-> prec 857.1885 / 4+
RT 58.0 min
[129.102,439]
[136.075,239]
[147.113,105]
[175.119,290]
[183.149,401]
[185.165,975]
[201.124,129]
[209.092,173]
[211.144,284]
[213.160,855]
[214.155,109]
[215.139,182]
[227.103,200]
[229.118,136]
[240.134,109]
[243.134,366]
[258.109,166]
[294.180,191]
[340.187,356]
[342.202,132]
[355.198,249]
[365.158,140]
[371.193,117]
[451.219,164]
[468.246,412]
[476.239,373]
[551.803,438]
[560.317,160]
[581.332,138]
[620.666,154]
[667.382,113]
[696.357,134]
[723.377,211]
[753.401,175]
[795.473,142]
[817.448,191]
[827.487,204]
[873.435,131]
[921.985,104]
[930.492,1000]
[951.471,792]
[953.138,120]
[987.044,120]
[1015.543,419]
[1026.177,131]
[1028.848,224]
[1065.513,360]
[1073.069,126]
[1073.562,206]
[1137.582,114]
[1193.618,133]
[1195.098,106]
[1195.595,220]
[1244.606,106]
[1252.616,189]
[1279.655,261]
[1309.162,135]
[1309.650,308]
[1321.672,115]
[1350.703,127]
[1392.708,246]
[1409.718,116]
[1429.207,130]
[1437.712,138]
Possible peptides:
1) IVEPLEQLDDEDGLPEKLAQKNPMYQKER [almost certain, 99%]
Modifications: none
Formula: C149H241N39O51S
Mass error: +1.9 ppm
Residues the ladder does not order: I1-V2, P4-L5, E6-Q7, P15-E16, P23-M24, Q26-E28
Marked peaks: 175.119 -> y1; 560.317 -> y4; 723.377 -> y5; 951.471 -> y7; 476.239 -> y7++; 1065.513 -> y8; 1193.618 -> y9; 1321.672 -> y10; 1392.708 -> y11; 753.401 -> y12++; 817.448 -> y13++; 930.492 -> y15++; 620.666 -> y15+++; 987.044 -> y16++; 1015.543 -> y17++; 1073.069 -> y18++; 1137.582 -> y19++; 1195.098 -> y20++; 1252.616 -> y21++; 1309.162 -> y22++; 1437.712 -> y24++; 1028.848 -> y26+++; 213.160 -> b2; 342.202 -> b3; 921.985 -> y15-NH3++; 1429.207 -> y24-NH3++; 185.165 -> a2; 183.149 -> internal PL-CO; 201.124 -> internal VE-CO; 209.092 -> internal EP-H2O; 211.144 -> internal PL; 215.139 -> internal LE-CO; 227.103 -> internal EP; 229.118 -> internal VE; 243.134 -> internal LE; 258.109 -> internal EQ; 340.187 -> internal EPL; 355.198 -> internal PEK; 371.193 -> internal LEQ; 468.246 -> internal PLEQ; 581.332 -> internal PLEQL; 667.382 -> internal PEKLAQ; 696.357 -> internal PLEQLD; 136.075 -> Imm-Y; 1073.562 -> y18++ 13C; 1195.595 -> y20++ 13C

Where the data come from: The sample material stems from Homo sapiens. The spectra were recorded with HCD fragmentation.